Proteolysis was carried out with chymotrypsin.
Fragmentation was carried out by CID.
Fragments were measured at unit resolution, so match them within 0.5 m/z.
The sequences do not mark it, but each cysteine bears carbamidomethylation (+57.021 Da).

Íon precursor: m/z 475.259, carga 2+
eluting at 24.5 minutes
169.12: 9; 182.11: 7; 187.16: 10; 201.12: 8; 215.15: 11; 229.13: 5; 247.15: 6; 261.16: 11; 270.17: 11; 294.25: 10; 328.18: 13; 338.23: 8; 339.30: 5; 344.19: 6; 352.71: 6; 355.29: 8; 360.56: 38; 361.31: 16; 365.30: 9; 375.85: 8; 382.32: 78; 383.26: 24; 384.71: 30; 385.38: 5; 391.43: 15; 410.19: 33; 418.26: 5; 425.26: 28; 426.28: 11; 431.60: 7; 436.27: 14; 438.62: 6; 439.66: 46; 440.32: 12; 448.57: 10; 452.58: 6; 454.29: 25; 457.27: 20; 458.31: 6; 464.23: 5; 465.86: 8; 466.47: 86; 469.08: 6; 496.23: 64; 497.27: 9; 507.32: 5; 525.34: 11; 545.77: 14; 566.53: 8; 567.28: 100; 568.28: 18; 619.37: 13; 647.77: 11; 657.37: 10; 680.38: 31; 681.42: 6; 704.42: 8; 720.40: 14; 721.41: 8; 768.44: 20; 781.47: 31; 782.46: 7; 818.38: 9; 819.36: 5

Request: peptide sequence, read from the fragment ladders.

The precursor ion at m/z 475.259 carries charge 2+, so its neutral mass is 948.503 Da.

y series read C-terminus first; origin at water plus a proton (19.018):
y1 182.11: +163.09 = Y
y2 338.23: +156.12 = R
y3 425.26: +87.03 = S
y4 496.23: +70.97 = A
y5 567.28: +71.05 = A
y6 680.38: +113.10 = L/I
y7 781.47: +101.09 = T
Remaining mass between the last y ion and MH+: 168.04 = possibly A + P

b series | from N-terminus | start H+ (1.007):
b2 169.12: +168.11 = possibly A + P
b3 270.17: +101.05 = T
b5 454.29: +184.12 = possibly A + L/I, or P + S
b6 525.34: +71.05 = A
b8 768.44: +243.10 = possibly D + K/Q, or E + N, or G + W, or R + S
What remains between the final b ion and the whole peptide (MH+, less water)? 163.06 = Y

That gives [168.11]TLAASRY; these steps do not settle the rest. L is written for L/I.

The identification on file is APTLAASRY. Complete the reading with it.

The gap of 168.11 is AP, calculated 168.090.
Peptide mass: 948.503 Da (calculated).

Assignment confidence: very high, 99%
Fragment matches:
169.12	b2
182.11	y1
270.17	b3
338.23	y2
355.29	a4
365.30	b4-18
391.43	y7^2
425.26	y3
426.28	y3 isotope
436.27	b5-18
439.66	y8^2
454.29	b5
466.47	prec-18^2
496.23	y4
497.27	y4 isotope
507.32	b6-18
525.34	b6
567.28	y5
568.28	y5 isotope
680.38	y6
681.42	y6 isotope
768.44	b8
781.47	y7
782.46	y7 isotope